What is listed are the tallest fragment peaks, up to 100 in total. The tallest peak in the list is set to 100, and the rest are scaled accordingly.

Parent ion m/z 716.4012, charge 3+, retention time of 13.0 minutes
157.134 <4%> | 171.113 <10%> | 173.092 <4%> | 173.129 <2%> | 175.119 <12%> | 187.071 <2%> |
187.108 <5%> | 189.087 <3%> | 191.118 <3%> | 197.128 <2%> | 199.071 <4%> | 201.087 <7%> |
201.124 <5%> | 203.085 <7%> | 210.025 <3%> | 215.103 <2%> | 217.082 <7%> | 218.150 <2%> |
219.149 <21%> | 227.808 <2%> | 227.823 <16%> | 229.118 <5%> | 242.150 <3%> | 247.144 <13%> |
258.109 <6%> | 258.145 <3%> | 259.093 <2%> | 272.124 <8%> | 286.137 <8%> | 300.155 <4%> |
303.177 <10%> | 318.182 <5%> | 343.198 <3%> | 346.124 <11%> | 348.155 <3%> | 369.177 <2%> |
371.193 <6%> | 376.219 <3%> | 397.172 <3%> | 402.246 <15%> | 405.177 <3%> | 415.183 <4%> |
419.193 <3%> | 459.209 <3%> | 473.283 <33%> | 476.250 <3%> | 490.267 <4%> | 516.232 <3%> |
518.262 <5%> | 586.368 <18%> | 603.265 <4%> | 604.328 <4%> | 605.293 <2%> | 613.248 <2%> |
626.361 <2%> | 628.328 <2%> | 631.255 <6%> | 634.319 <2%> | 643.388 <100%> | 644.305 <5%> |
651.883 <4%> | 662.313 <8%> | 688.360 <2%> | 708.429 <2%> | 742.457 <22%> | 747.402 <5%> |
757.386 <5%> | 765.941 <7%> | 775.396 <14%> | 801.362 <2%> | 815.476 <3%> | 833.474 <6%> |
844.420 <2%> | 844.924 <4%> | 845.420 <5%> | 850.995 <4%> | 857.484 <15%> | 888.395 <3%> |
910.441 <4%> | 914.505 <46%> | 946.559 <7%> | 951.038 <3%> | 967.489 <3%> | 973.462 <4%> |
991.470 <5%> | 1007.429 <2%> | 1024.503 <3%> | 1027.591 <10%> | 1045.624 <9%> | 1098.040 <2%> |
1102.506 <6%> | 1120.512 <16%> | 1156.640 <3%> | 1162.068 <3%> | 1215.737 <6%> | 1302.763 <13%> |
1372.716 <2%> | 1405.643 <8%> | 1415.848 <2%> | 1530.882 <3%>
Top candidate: VFAEAVDISGIVLTKLDGTAK
Confidence: 99%
Modifications: none | Calculated mass: 2146.1885 Da | Precursor error: -3.1 ppm | Backbone bonds with an ion: 14 of 20 | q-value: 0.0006 | Measured neutral mass: 2146.182 Da | Order taken from the database: V1-F2, G10-I11, T14-K15, L16-D17, G18-T19, A20-K21
Matched peaks: 201.124 y(2)-NH3 | 218.150 y(2) | 219.149 a(2) | 247.144 b(2) | 318.182 b(3) | 376.219 y(4) | 490.267 a(5) | 518.262 b(5) | 604.328 y(6) | 651.883 y(13)++ | 708.429 y(14)++ | 765.941 y(15)++ | 815.476 y(16)++ | 833.474 y(8) | 850.995 y(17)++ | 946.559 y(9) | 951.038 y(19)++ | 1045.624 y(10) | 1215.737 y(12) | 1302.763 y(13) | 1415.848 y(14) | 1530.882 y(15)
Apparently also in the isolation window: IGEAFSGISEELGDVGLAVQR/3 at m/z 716.37, with 171.113 b(2) | 175.119 y(1) | 300.155 b(3) | 303.177 y(2) | 371.193 b(4) | 402.246 y(3) | 473.283 y(4) | 586.368 y(5) | 605.293 b(6) | 643.388 y(6) | 662.313 b(7) | 742.457 y(7) | 775.396 b(8) | 857.484 y(8) | 914.505 y(9) | 991.470 b(10) | 1027.591 y(10) | 1120.512 b(11) | 1156.640 y(11) | 1372.716 y(13) | 1405.643 b(14)

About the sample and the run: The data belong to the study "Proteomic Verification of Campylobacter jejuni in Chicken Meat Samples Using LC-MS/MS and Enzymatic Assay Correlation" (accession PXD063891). Bacterial colonies isolated from retail chicken meat, screened with a chromogenic hippuricase assay for Campylobacter jejuni, were analysed by shotgun proteomics to verify species identity. Isolates with both positive and negative enzymatic results were included. The sample: material: bacterial colonies isolated from retail chicken meat; medium: selective agar, microaerobic, 37 °C; extract: whole-cell lysate, in-gel trypsin digest. Digest: trypsin. Acquisition was done on Orbitrap Exploris 240.